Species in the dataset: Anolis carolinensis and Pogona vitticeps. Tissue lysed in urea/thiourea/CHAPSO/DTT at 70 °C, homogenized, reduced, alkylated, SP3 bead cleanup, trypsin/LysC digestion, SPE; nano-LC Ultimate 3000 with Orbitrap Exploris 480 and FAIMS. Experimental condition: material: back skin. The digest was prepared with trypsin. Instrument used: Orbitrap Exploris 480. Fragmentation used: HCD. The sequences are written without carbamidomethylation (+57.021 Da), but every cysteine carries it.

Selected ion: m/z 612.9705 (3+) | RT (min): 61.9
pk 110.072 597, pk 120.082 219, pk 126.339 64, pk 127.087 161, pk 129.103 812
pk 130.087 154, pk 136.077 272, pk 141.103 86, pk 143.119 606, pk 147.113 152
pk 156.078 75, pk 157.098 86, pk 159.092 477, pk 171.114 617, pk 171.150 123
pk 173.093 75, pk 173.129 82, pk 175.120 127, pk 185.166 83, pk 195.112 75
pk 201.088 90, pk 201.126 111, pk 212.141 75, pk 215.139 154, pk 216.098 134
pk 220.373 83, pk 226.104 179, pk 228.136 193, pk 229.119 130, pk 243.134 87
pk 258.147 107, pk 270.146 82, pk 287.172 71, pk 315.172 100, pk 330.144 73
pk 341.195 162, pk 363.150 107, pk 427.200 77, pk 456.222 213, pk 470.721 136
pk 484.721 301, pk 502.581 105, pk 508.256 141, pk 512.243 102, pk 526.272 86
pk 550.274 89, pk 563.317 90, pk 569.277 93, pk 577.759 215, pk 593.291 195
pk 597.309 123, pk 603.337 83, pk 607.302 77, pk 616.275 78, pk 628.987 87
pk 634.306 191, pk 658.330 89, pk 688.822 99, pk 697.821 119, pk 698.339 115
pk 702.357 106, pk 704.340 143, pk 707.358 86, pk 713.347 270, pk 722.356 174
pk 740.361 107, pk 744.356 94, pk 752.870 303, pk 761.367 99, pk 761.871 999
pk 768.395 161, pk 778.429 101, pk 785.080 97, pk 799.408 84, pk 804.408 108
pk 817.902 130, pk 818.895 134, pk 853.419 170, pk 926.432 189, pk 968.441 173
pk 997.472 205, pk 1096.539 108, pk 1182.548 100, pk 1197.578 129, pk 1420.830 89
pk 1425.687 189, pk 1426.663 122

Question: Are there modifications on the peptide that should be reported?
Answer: The answer is yes: deamidation on N14.

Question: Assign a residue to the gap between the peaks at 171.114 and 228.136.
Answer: Taking the difference yields 57.022, in agreement with glycine (G), residue mass 57.021.

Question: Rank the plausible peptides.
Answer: VAGSPPMTVAWFHN[Deamidated]GHK
Posterior probability: 0.99
Alternative assignments: none

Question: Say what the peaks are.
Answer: Imm-H at 110.072, Imm-F at 120.082, y1-H2O at 129.103, y1-NH3 at 130.087, a2 at 143.119, y1 at 147.113, Imm-W at 159.092, b2 at 171.114, internal TV-CO at 173.129, internal PP at 195.112, internal TV at 201.126, internal AGS at 216.098, b3 at 228.136, a4 at 287.172, b4 at 315.172, y3 at 341.195, y4 at 456.222, internal PPMTV at 526.272, y5 at 593.291, internal PPMTVA at 597.309, parent-NH3^3 at 607.302, y12-H2O^2 at 704.340, y12^2 at 713.347, y6 at 740.361, y13-H2O^2 at 752.870, y13^2 at 761.871, y7 at 926.432, y8 at 997.472, y9 at 1096.539, y10 at 1197.578, y12 at 1425.687

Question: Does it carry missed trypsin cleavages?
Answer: No, none.

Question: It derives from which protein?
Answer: Titin (TTN, A0ABM5EUM0, Pogona vitticeps), residues 7016 to 7032.

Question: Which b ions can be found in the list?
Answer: b2, b3 and b4.

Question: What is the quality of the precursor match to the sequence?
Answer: m/z (calc) = 612.9665; error = +6.5 ppm.